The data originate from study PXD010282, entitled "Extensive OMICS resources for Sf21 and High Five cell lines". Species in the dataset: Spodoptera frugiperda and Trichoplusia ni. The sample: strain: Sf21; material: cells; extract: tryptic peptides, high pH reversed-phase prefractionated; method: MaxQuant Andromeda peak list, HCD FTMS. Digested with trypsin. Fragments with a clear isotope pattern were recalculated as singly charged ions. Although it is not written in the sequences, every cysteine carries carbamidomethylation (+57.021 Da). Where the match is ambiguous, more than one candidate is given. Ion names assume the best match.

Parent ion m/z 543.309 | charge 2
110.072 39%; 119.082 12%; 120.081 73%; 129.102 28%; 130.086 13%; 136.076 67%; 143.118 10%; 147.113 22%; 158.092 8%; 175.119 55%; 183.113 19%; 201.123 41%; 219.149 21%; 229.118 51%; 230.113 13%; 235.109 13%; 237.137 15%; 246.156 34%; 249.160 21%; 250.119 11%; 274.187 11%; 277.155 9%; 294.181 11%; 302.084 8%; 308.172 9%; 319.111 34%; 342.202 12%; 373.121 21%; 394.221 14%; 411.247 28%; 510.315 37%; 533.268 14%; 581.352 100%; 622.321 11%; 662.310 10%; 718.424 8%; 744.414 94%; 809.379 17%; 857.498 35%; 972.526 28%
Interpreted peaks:
ion	m/z
y1 +R	175.119
y2 +V	274.187
y3 +H	411.247
y4 +V	510.315
y5 +A	581.352
y6 +Y	744.414
y7 +L	857.498
y8 +D	972.526
b2 +LD	229.118
b3 +L	342.202
y1-NH3	158.092
y3-NH3	394.221
a2	201.123
int YA	235.109
int VH	237.137
int LY-CO	249.160
int LY	277.155
int AVH	308.172
Imm-H	110.072
Imm-Y	136.076
Potential peptides:
  LDLYAVHVR (0.99)
Modifications: none
Chemical formula: C50H80N14O13
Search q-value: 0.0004
Neutral mass: 1084.603 Da